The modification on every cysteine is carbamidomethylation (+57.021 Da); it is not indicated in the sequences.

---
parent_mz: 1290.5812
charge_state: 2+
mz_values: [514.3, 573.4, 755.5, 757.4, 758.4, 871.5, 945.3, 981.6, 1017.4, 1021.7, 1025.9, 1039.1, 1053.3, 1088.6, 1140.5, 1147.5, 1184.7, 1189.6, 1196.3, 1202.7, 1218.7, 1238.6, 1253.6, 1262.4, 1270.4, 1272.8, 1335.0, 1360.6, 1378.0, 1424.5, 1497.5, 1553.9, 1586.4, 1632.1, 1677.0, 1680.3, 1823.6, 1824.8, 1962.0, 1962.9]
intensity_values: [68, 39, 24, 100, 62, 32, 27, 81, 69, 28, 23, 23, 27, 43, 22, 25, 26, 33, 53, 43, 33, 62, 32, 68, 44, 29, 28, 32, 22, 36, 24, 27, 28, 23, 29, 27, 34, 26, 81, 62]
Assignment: EEFAAAPNDTSSGTNAM[Oxidation]LPSPESLK
Confidence in the match: 0.90
PTMs: oxidation on M17; Calculated mass: 2579.1697 Da; Precursor mass error: -8.5 ppm; Matched intensity: 44%; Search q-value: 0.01; From protein: SWI/SNF chromatin-remodeling complex subunit SNF5 (SNF5, P18480); Protein's organism: Saccharomyces cerevisiae
Explained peaks: 573.4 = y5, 757.4 = y7, 758.4 = y7 isotope, 945.3 = b9, 981.6 = y19^2, 1017.4 = y9 or y20^2, 1088.6 = y10, 1184.7 = y11-H2O, 1202.7 = y11, 1360.6 = y13, 1823.6 = b18, 1962.0 = y19, 1962.9 = y19 isotope

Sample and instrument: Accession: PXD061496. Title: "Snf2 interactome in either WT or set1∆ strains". Sample source (organism): Saccharomyces cerevisiae. Recorded for this sample: material: Snf2-GFP affinity purification; extract: GFP nanobody pull-down, in-gel trypsin digest. Proteins were cut into peptides with trypsin. Mass spectrometer used: Orbitrap Fusion. MS2 resolution: low (0.5 m/z tolerance).